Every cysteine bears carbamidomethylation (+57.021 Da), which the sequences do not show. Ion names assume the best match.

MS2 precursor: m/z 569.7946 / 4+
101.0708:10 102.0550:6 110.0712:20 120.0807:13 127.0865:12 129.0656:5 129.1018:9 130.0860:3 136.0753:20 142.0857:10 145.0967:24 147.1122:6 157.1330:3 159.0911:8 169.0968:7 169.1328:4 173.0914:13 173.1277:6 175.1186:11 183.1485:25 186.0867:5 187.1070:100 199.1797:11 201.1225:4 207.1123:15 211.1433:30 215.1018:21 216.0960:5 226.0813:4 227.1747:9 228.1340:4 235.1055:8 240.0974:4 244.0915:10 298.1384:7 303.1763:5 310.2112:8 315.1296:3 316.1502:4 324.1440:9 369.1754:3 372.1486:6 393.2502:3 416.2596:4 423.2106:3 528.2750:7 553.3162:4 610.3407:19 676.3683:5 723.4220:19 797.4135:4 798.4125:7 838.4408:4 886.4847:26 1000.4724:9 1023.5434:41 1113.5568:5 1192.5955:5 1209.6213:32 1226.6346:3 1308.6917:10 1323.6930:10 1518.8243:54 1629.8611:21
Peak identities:
Imm-Q 101.0708
Imm-E 102.0550
Imm-H 110.0712
Imm-Y 136.0753
int TA-CO 145.0967
Imm-W 159.0911
int TA 173.0914
int VT-CO 173.1277
y1 175.1186
int PL-CO 183.1485
int AN 186.0867
a2 187.1070
int VT 201.1225
int PL 211.1433
b2 215.1018
int NE-CO 216.0960
int NE-H2O 226.0813
int NE 244.0915
b3-H2O 298.1384
y2 303.1763
int PLV 310.2112
int ANE 315.1296
b3 316.1502
int WH 324.1440
b4-H2O 369.1754
int NEQ 372.1486
y3 416.2596
int VWH 423.2106
y4 553.3162
y5 610.3407
y6 723.4220
y7 886.4847
y8 1023.5434
y9-NH3 1192.5955
y9 1209.6213
y10 1308.6917
y12 1518.8243
y13-NH3 1629.8611
Suggested sequence: DVTANEQPLVWHYIGHIQR, probability 99%
Modifications: none; Calculated mass: 2275.1498 Da; Precursor mass error: -0.2 ppm; Matched intensity: 77%; Backbone bonds with an ion: 13 of 18; Residues whose order the peaks leave open: D1-V2, A4-Q7, P8-L9

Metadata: The protein sample was treated with trypsin for digestion. Measurements were performed with Q Exactive as the instrument. Peaks come from MaxQuant's processed lists, in which most multiply charged fragments are given as 1+.